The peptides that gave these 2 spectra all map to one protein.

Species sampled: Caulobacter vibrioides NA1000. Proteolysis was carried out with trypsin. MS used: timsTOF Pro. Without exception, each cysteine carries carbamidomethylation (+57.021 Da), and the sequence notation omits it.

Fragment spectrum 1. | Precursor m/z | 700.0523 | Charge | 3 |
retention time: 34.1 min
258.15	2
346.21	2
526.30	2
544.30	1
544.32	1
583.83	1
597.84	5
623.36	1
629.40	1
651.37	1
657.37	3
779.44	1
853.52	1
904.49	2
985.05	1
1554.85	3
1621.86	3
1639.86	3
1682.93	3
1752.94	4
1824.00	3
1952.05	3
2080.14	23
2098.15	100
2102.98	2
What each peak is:
ion	m/z
y3	346.21
y6	629.40
y9	904.49
y15	1554.85
y16	1682.93
y19^2	985.05
b5	544.30
b8	853.52
b11^2	597.84
b16	1639.86
b17	1752.94
b18	1824.00
b19	1952.05
y2-17	258.15
b5-18	526.30
b6-18	623.36
b16-18	1621.86
p	2098.15
Peptide matches: {"ETGKKPLVFGHSMGGLIAQK": "very high"}

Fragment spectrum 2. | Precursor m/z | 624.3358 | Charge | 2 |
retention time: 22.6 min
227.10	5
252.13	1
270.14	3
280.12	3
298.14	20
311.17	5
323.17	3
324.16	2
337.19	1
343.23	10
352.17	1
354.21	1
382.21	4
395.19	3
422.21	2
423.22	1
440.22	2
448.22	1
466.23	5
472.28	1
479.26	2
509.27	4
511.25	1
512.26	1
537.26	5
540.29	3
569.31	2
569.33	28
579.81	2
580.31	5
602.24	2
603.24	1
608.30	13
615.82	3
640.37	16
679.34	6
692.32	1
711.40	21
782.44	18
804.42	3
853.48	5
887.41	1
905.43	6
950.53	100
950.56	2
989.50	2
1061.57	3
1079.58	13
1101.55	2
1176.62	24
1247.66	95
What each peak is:
ion	m/z
y3	343.23
y4	472.28
y5	569.33
y6	640.37
y7	711.40
y8	782.44
y9	853.48
y10	950.53
y11	1079.58
y11^2	540.29
y12	1176.62
b3	298.14
b4	395.19
b5	466.23
b6	537.26
b7	608.30
b8	679.34
b10	905.43
b12	1101.55
y11-18	1061.57
y12-18^2	579.81
b3-18	280.12
b5-18	448.22
b10-18	887.41
a3	270.14
a6	509.27
p-17^2	615.82
p	1247.66
internal-PE	227.10
internal-PEP	324.16
internal-PAAAA	382.21
internal-PEPV	423.22
internal-PAAAAP	479.26
Peptide matches: {"APEPAAAAPEPVK": "very high"}

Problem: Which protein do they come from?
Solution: Esterase lipase family protein FzeB (fzeB, A0A0H3CDE1).

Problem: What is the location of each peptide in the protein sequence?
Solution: ETGKKPLVFGHSMGGLIAQK (73-92), APEPAAAAPEPVK (283-295).

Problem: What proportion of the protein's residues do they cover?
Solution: 8%, that is 33 of 438 residues.